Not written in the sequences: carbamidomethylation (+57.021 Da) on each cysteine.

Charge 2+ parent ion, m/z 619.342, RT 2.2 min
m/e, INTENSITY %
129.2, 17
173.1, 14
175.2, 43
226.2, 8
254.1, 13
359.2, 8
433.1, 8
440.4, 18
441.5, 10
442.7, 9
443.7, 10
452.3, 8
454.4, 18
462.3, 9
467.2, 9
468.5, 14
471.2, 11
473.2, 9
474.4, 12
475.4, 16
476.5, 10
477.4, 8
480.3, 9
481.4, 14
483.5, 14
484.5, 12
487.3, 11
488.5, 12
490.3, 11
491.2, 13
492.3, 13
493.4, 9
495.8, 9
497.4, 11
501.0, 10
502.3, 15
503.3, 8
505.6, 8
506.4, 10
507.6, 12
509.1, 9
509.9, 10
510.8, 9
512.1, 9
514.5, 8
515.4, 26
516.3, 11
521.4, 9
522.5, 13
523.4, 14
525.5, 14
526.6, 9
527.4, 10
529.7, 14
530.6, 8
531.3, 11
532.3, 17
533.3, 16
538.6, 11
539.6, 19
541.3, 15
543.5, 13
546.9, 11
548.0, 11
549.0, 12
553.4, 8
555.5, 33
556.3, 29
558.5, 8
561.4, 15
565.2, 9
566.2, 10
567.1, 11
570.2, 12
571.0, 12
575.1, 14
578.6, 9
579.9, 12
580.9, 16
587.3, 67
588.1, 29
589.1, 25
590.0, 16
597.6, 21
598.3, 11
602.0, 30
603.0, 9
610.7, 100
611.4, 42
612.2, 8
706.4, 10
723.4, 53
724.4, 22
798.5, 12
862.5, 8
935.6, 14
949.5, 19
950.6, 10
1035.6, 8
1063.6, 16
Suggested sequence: ATVSRPVSHQR
Confidence: 99%
PTMs: none | Formula: C51H88N20O16 | Monoisotopic mass: 1236.6687 Da | Explained intensity: 24% | Cleavages seen: 7 of 10 | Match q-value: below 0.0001 | Source protein: DNA helicase II (uvrD, P03018) | Location: 648-658 | Measured neutral mass: 1236.669 Da | Order not shown by the fragments: A1-T2, V3-S4, P6-V7
Peaks accounted for:
610.7 → p-H2O²⁺
723.4 → y6
175.2 → y1
515.4 → b5
724.4 → y6 iso1
440.4 → y3 or y7²⁺
1063.6 → b10
173.1 → b2
935.6 → b9
798.5 → b8
516.3 → b5 iso1
706.4 → y6-NH3
527.4 → y4
359.2 → b4
862.5 → y7-NH3

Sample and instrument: Species of origin: Escherichia coli. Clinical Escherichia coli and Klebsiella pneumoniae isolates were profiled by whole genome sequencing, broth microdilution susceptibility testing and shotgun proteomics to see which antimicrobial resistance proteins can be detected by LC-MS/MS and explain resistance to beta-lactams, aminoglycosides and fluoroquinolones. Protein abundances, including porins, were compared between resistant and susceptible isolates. Experimental condition: material: cell pellet; medium: Mueller-Hinton II broth; time: overnight culture. Proteolysis: trypsin. Fragmentation was carried out by HCD, with Orbitrap Fusion Lumos as the instrument. Expect fragment mass errors of up to 0.5 m/z.